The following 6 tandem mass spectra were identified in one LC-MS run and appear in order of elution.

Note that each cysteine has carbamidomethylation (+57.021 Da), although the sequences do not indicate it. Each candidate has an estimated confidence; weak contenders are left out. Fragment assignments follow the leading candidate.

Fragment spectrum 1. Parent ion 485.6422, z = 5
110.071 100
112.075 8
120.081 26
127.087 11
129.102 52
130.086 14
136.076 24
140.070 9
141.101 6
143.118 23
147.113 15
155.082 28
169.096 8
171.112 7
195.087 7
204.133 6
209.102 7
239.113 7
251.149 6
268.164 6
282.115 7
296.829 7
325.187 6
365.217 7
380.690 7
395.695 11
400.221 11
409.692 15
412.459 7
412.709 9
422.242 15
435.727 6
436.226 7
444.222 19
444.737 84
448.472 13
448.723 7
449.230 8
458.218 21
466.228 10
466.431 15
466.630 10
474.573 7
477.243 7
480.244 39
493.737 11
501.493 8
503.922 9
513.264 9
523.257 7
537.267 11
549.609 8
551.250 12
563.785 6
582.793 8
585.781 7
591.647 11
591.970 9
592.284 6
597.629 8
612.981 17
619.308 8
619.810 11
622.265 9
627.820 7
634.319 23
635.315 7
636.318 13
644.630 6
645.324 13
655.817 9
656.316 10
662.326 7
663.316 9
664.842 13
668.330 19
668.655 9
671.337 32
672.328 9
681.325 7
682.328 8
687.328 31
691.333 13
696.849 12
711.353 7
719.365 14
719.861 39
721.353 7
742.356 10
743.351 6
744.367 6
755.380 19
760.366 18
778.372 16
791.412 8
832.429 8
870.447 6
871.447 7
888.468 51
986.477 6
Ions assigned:
mz,ion
147.113,y1
204.133,y2
449.230,y5
791.412,y7
888.468,y8
444.737,y8^2+
296.829,y8^3+
513.264,y9^2+
563.785,y10^2+
627.820,y11^2+
671.337,y12^2+
719.861,y13^2+
480.244,y13^3+
755.380,y14^2+
503.922,y14^3+
549.609,y15^3+
597.629,y17^3+
687.328,y20^3+
466.228,y23^5+
365.217,b4
422.242,b5
634.319,b7
721.353,b8
778.372,b9
458.218,b10^2+
986.477,b11
493.737,b11^2+
585.781,b13^2+
129.102,y1-H2O
130.086,y1-NH3
870.447,y8-H2O
871.447,y8-NH3
435.727,y8-H2O^2+
436.226,y8-NH3^2+
619.308,y11-NH3^2+
662.326,y12-H2O^2+
711.353,y13-NH3^2+
760.366,b9-H2O
691.333,b15-H2O^2+
127.087,internal-PG-CO
141.101,internal-AP-CO
143.118,internal-GI-CO
155.082,internal-PG
169.096,internal-AP
171.112,internal-GI
195.087,internal-GH
209.102,internal-HA
239.113,internal-TH
268.164,internal-PGI
325.187,internal-PGIG
537.267,internal-PGIGPD
110.071,immonium H
466.431,y23^5+ 13C
466.630,y23^5+ 13C2
619.810,y11-NH3^2+ 13C
Peptide: PPGIGPDSGHAPSQTHPWRSASGK
Chance of being right: 99%

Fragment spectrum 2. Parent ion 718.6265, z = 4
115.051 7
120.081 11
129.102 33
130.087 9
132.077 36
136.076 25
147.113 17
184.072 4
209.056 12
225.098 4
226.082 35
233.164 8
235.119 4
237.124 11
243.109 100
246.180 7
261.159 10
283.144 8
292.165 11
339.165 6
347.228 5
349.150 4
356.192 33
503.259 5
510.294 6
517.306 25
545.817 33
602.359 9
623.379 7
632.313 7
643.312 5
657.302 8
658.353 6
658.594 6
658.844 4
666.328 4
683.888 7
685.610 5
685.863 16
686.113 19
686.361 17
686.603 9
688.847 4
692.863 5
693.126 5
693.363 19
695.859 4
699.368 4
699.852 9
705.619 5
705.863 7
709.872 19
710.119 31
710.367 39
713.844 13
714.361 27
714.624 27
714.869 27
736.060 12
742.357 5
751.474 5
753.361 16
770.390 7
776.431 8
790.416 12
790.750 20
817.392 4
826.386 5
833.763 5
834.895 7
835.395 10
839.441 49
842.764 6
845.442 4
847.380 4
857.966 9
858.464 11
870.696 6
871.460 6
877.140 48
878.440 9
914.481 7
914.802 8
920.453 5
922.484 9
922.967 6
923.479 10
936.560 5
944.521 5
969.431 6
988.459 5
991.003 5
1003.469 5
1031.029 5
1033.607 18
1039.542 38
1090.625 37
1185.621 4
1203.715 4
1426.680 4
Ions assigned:
mz,ion
147.113,y1
246.180,y2
347.228,y3
510.294,y4
623.379,y5
751.474,y6
936.560,y8
1033.607,y9
517.306,y9^2+
1090.625,y10
545.817,y10^2+
1203.715,y11
602.359,y11^2+
683.888,y12^2+
776.431,y14^2+
857.966,y15^2+
922.484,y16^2+
991.003,y17^2+
1039.542,y18^2+
693.363,y18^3+
736.060,y19^3+
790.416,y20^3+
839.441,y21^3+
877.140,y22^3+
243.109,b2
356.192,b3
503.259,b4
666.328,b5
753.361,b12^2+
834.895,b13^2+
129.102,y1-H2O
130.087,y1-NH3
1031.029,y18-NH3^2+
225.098,b2-H2O
226.082,b2-NH3
339.165,b3-NH3
826.386,b13-NH3^2+
714.361,precursor-NH3^4+
233.164,internal-IF-CO
235.119,internal-PH
261.159,internal-IF
292.165,internal-YK
349.150,internal-YGQ
120.081,immonium F
136.076,immonium Y
790.750,y20^3+ 13C
835.395,b13^2+ 13C
858.464,y15^2+ 13C
Peptide: NQIFYKPHEYGQYIGPGQKIYTVK
Chance of being right: 99%

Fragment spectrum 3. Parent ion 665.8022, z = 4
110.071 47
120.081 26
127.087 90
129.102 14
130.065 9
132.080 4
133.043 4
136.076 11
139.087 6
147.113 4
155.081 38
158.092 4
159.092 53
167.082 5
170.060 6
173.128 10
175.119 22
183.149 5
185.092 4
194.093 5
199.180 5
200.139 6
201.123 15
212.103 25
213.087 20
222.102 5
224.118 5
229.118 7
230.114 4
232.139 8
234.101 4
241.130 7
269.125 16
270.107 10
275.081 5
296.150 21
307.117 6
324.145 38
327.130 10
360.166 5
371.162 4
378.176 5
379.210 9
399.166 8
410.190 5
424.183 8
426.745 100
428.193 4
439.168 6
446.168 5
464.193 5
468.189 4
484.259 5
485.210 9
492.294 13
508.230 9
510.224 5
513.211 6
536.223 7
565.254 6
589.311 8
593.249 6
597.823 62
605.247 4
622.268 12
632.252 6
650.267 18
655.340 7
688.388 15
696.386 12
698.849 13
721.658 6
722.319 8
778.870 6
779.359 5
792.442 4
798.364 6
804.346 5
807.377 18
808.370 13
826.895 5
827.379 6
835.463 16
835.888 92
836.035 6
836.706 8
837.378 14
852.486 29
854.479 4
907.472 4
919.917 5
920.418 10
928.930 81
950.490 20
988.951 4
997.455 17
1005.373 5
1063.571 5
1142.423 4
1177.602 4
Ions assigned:
mz,ion
175.119,y1
232.139,y2
379.210,y3
492.294,y4
852.486,y7
426.745,y7^2+
484.259,y8^2+
597.823,y10^2+
655.340,y11^2+
698.849,y12^2+
778.870,y13^2+
807.377,y14^2+
835.888,y15^2+
928.930,y16^2+
997.455,y17^2+
836.035,y22^3+
155.081,b2
212.103,b3
269.125,b4
804.346,b8
158.092,y1-NH3
688.388,y6-NH3
835.463,y7-NH3
950.490,y8-NH3
1063.571,y9-NH3
1177.602,y10-NH3
589.311,y10-NH3^2+
827.379,y15-NH3^2+
919.917,y16-H2O^2+
920.418,y16-NH3^2+
988.951,y17-NH3^2+
194.093,b3-H2O
127.087,a2
241.130,a4
185.092,internal-PD-CO
201.123,internal-ID-CO
213.087,internal-PD
229.118,internal-ID
270.107,internal-GPD
275.081,internal-GGC
296.150,internal-WH-CO
324.145,internal-WH
327.130,internal-GGPD
399.166,internal-PDW
424.183,internal-PGGPD
510.224,internal-WHW
536.223,internal-PDWH
110.071,immonium H
120.081,immonium F
133.043,immonium C(cam)
159.092,immonium W
Peptide: GPGGPDWHWGGCSDNIDFGRLFGR
Chance of being right: 99%

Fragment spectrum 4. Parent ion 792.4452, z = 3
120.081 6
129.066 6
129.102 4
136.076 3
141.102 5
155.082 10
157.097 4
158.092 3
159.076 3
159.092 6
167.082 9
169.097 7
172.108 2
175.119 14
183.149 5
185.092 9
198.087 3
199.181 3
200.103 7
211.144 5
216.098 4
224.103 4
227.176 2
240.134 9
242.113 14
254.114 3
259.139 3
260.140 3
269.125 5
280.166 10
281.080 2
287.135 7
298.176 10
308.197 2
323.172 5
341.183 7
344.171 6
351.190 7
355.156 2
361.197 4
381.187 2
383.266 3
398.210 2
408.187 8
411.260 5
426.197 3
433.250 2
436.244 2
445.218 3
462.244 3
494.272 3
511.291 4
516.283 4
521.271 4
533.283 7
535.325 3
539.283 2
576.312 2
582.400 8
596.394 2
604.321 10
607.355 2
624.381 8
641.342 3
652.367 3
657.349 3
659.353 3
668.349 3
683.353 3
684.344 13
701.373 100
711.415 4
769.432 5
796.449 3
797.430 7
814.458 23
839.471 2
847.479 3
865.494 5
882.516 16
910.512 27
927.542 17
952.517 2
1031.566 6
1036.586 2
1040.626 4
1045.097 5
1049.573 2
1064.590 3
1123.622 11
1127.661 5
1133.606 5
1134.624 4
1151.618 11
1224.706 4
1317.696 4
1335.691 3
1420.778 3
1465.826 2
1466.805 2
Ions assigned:
mz,ion
175.119,y1
361.197,y2
462.244,y3
533.283,y4
604.321,y5
701.373,y6
351.190,y6^2+
814.458,y7
927.542,y8
1040.626,y9
1127.661,y10
1224.706,y11
1465.826,y14
1045.097,y20^2+
129.066,b2
200.103,b3
287.135,b4
684.344,b8
797.430,b9
910.512,b10
1064.590,b12
1151.618,b13
576.312,b13^2+
1335.691,b15
668.349,b15^2+
158.092,y1-NH3
344.171,y2-NH3
445.218,y3-NH3
796.449,y7-H2O
1036.586,y20-NH3^2+
269.125,b4-H2O
1133.606,b13-H2O
1317.696,b15-H2O
659.353,b15-H2O^2+
172.108,a3
259.139,a4
769.432,a9
882.516,a10
1123.622,a13
141.102,internal-PA-CO
155.082,internal-PG
157.097,internal-SP-CO
159.076,internal-AS
167.082,internal-SP-H2O
169.097,internal-PA
183.149,internal-LP-CO
185.092,internal-SP
198.087,internal-GAS-H2O
199.181,internal-LL-CO
211.144,internal-LP
216.098,internal-GAS
224.103,internal-SPG-H2O
227.176,internal-LL
240.134,internal-PAA
242.113,internal-SPG
280.166,internal-PSL-H2O
298.176,internal-PSL
341.183,internal-PAAT
411.260,internal-PSLL
426.197,internal-PGSPS
539.283,internal-PGSPSL
624.381,internal-PGSRLL
159.092,immonium W
Peptide: AGASPGSRLLPGSPSLLLPAATWR
Chance of being right: 99%

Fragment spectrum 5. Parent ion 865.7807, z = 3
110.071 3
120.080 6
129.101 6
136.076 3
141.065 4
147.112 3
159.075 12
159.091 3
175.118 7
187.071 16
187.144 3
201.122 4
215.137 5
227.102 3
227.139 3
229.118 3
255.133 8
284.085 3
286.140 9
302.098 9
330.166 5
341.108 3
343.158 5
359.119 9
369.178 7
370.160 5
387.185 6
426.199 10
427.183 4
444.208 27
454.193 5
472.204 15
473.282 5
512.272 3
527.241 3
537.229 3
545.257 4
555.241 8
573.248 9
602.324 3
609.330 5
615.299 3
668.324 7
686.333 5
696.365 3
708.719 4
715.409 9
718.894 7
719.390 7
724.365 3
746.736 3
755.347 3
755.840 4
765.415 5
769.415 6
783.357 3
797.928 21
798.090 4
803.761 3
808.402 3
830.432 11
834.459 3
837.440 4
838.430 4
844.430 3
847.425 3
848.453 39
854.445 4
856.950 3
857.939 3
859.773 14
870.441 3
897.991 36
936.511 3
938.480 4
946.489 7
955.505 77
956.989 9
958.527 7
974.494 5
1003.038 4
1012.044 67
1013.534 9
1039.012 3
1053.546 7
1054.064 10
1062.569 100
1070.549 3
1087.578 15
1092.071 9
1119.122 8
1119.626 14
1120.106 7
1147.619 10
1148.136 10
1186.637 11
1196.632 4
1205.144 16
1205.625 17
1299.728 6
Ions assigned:
mz,ion
175.118,y1
473.282,y4
602.324,y5
715.409,y6
830.432,y7
958.527,y8
1087.578,y9
1186.637,y10
1299.728,y11
718.894,y12^2+
769.415,y13^2+
797.928,y14^2+
848.453,y15^2+
897.991,y16^2+
955.505,y17^2+
1012.044,y18^2+
1062.569,y19^2+
1119.122,y20^2+
1147.619,y21^2+
765.415,y21^3+
1205.144,y22^2+
803.761,y22^3+
187.071,b2
302.098,b3
359.119,b4
472.204,b5
573.248,b6
686.333,b7
1070.549,y9-NH3
946.489,y17-H2O^2+
1003.038,y18-H2O^2+
1054.064,y19-NH3^2+
1196.632,y22-NH3^2+
284.085,b3-H2O
341.108,b4-H2O
454.193,b5-H2O
555.241,b6-H2O
668.324,b7-H2O
783.357,b8-H2O
159.075,a2
444.208,a5
545.257,a6
859.773,precursor-H2O^3+
187.144,internal-LT-CO
201.122,internal-VT
215.137,internal-LT
229.118,internal-LD
286.140,internal-DGL
330.166,internal-TLD
387.185,internal-DGLT
110.071,immonium H
719.390,y12^2+ 13C
1119.626,y20^2+ 13C
Peptide: GEDGLTLDVTGTHLVEKDIENLAR
Chance of being right: 99%

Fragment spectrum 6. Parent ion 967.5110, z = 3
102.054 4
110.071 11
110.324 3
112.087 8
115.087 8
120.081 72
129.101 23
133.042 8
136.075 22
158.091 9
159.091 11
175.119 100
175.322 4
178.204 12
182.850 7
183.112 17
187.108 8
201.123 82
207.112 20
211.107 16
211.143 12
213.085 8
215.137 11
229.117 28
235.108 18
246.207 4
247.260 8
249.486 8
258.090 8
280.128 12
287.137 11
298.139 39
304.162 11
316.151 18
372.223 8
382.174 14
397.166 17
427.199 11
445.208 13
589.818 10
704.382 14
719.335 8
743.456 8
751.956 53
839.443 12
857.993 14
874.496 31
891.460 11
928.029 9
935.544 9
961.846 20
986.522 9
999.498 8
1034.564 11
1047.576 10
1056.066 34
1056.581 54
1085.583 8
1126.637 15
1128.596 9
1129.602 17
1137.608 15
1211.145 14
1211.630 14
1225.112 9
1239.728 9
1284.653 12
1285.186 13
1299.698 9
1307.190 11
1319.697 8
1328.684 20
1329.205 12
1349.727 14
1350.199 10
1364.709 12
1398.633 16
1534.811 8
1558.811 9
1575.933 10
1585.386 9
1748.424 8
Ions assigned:
mz,ion
175.119,y1
304.162,y2
704.382,y6
874.496,y8
751.956,y13^2+
857.993,y15^2+
229.117,b2
316.151,b3
1398.633,b11
158.091,y1-NH3
287.137,y2-NH3
1239.728,y11-NH3
1056.066,y18-NH3^2+
1137.608,y19-NH3^2+
1211.145,y20-NH3^2+
1284.653,y21-NH3^2+
211.107,b2-H2O
298.139,b3-H2O
445.208,b4-H2O
102.054,a1
201.123,a2
961.846,precursor-NH3^3+
187.108,internal-VS
207.112,internal-SF-CO
213.085,internal-PD
235.108,internal-SF
258.090,internal-PC
382.174,internal-SFF
112.087,immonium R-NH3
120.081,immonium F
133.042,immonium C(cam)
136.075,immonium Y
Peptide: EVSFFYPCRPDVFILRGLSLSIER
Chance of being right: 90%

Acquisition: The sample: run type: standard. Note that fragmentation was by HCD. Source: synthetic peptides.